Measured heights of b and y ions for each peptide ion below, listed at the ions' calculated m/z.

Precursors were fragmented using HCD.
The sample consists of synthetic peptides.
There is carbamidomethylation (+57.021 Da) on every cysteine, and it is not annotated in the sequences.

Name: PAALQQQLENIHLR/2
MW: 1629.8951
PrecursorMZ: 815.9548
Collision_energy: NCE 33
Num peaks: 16
169.097 71 b2
175.119 54 y1
240.134 87 b3
288.203 28 y2
353.218 15 b4
425.262 15 y3
538.346 17 y4
652.389 30 y5
781.432 25 y6
850.478 17 b8
894.516 40 y7
1022.574 20 y8
1150.633 100 y9
1206.648 29 b11
1278.691 34 y10
1391.775 17 y11

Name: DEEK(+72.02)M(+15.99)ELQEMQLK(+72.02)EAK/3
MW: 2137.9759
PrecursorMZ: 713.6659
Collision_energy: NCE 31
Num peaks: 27
147.113 100 y1
218.150 27 y2
245.077 41 b2
330.700 1 y5++
347.193 23 y3
374.119 10 b3
394.729 6 y6++
425.660 11 b6++
482.202 3 b7++
524.771 3 y8++
547.309 59 y4
574.235 26 b4
660.393 51 y5
676.273 3 b10++
709.863 1 y11++
721.271 20 b5
783.381 6 y12++
788.451 33 y6
850.313 35 b6
919.492 46 y7
963.398 12 b7
1012.482 4 y15++
1048.534 33 y8
1176.593 11 y9
1220.499 5 b9
1289.677 4 y10
1592.682 3 b12

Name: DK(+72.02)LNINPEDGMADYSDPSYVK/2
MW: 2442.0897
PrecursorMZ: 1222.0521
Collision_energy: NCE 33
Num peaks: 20
147.113 6 y1
246.181 6 y2
316.150 100 b2
429.234 40 b3
496.277 6 y4
543.277 28 b4
593.329 100 y5
656.361 31 b5
708.356 13 y6
795.388 11 y7
837.354 5 y15++
958.452 21 y8
1073.479 5 y9
1144.516 8 y10
1275.556 4 y11
1332.578 18 y12
1447.605 9 y13
1576.647 3 y14
1673.700 28 y15
1787.743 11 y16